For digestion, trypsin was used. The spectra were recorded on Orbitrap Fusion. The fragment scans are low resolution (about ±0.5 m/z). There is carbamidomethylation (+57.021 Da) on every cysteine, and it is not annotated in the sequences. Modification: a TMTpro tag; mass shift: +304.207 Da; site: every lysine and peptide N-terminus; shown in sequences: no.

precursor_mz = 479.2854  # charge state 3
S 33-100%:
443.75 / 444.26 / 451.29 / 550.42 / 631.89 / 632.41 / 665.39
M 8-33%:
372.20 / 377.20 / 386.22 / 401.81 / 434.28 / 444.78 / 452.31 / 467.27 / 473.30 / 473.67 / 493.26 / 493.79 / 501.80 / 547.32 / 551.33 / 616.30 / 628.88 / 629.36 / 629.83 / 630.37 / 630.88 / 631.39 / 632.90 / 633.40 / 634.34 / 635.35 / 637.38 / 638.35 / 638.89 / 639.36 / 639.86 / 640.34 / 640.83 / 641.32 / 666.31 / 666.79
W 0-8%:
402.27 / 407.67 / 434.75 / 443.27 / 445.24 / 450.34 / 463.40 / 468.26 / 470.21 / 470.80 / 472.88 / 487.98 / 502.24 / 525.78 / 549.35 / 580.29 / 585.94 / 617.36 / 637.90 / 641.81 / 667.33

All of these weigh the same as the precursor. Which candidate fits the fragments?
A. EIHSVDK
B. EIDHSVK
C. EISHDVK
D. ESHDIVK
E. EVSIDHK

Answer: C, EISHDVK. Ion types: b and y; matched: 9 for A, 9 for B, 12 for C, 6 for D and 5 for E.

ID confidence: 99%
Interpreted peaks:
mz,ion
386.22,b4(2+)
401.81,y4(2+)
443.75,b5(2+)
451.29,y1
452.31,y1 13C
501.80,y6(2+)
547.32,b2
550.42,y2
551.33,y2 13C
634.34,b3
635.35,b3 13C
665.39,y3
666.31,y3 13C